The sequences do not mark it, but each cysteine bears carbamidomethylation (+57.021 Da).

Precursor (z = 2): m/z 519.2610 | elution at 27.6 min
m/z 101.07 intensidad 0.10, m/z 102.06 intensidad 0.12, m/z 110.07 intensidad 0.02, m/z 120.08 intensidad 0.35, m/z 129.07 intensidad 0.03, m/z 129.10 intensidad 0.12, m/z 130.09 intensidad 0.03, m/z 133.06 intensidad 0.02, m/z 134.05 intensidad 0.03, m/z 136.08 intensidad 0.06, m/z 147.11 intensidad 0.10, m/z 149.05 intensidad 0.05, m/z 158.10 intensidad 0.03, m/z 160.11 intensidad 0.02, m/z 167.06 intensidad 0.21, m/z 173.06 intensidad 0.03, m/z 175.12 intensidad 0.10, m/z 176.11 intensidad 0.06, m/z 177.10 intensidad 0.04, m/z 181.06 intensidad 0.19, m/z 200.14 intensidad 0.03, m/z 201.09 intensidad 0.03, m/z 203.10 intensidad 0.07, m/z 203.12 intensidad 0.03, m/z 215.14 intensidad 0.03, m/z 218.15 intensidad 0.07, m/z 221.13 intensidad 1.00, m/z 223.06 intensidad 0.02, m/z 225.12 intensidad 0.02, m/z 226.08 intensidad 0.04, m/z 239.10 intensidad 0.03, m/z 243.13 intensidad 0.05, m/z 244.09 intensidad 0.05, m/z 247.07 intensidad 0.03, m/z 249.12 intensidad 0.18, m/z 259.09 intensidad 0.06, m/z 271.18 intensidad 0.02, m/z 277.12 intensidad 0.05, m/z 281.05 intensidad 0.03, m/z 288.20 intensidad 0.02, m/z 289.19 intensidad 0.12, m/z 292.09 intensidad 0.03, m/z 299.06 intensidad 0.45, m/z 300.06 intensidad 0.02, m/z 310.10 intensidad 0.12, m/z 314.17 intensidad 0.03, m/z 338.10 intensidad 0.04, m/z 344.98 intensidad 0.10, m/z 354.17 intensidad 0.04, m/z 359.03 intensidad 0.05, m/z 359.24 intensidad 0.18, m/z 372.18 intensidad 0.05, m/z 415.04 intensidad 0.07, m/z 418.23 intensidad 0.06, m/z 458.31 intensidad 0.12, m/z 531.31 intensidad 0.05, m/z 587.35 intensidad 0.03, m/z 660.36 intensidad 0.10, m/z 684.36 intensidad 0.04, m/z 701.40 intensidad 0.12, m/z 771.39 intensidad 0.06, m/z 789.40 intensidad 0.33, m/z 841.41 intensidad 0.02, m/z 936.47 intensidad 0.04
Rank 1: TFEELEAAK, firm
PTMs: none | Chemical formula: C46H72N10O17 | Monoisotopic mass: 1036.5077 Da | Precursor error: -0.2 ppm | Matched intensity: 54% | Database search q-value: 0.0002
Marked peaks:
- 147.11: y(1)
- 218.15: y(2)
- 289.19: y(3)
- 418.23: y(4)
- 531.31: y(5)
- 660.36: y(6)
- 789.40: y(7)
- 936.47: y(8)
- 249.12: b(2)
- 129.10: y(1)-H2O
- 130.09: y(1)-NH3
- 200.14: y(2)-H2O
- 271.18: y(3)-H2O
- 771.39: y(7)-H2O
- 221.13: a(2)
- 201.09: internal-EA
- 215.14: internal-EL-CO
- 225.12: internal-EL-H2O
- 243.13: internal-EL
- 259.09: internal-EE
- 277.12: internal-FE
- 314.17: internal-LEA
- 354.17: internal-EEL-H2O
- 372.18: internal-EEL
- 102.06: Imm-E
- 120.08: Imm-F

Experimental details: Enzyme: trypsin. The instrument in this experiment was Q Exactive HF; ions were fragmented by HCD.